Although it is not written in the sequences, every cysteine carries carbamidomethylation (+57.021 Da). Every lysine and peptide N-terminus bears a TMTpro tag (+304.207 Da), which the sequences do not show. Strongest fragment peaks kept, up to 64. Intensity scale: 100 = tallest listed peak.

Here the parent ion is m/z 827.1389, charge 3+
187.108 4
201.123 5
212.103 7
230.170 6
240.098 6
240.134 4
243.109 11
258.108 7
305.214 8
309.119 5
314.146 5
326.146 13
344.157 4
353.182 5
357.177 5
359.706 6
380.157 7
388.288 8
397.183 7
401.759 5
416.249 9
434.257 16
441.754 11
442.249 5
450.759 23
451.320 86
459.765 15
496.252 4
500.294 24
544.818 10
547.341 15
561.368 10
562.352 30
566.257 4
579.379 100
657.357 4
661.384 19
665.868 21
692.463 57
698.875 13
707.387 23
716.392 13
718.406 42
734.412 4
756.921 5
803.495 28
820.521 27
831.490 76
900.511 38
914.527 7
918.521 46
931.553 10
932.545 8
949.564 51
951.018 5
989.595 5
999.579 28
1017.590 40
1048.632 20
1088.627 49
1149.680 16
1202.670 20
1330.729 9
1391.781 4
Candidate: EINGISVANQTVEQLQK, 0.99
Modifications: only the fixed ones
Formula: C95[13C]14H185N25[15N]4O35
Calculated mass: 2478.3939 Da
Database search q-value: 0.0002
Source protein: Peripheral plasma membrane protein CASK (CASK, O14936)
Precursor neutral mass: 2478.395 Da
What each peak is:
y2 579.379
y1 451.320
b5 831.490
y3 692.463
y5 949.564
b8 1088.627
b6 918.521
b4 718.406
b7 1017.590
b6-H2O 900.511
y2-NH3 562.352
y4-NH3 803.495
b7-H2O 999.579
y4 820.521
b9 1202.670
y6 1048.632
b3 661.384
y7 1149.680
b1 434.257
b2 547.341
internal NQT-H2O 326.146
internal NQ 243.109
y5-H2O 931.553
y2-H2O 561.368
b10 1330.729
intact tag 305.214
y5-NH3 932.545
internal EQ 258.108
internal EQ-H2O 240.098
internal IS 201.123
internal ANQ 314.146
a7 989.595
internal VEQ 357.177
internal NQT 344.157
internal SV 187.108
y9 1391.781

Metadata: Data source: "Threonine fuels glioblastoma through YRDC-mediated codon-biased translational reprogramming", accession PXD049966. Sample origin: Homo sapiens. The sample was digested using trypsin. Instrument: Orbitrap Fusion Lumos; fragmentation: HCD.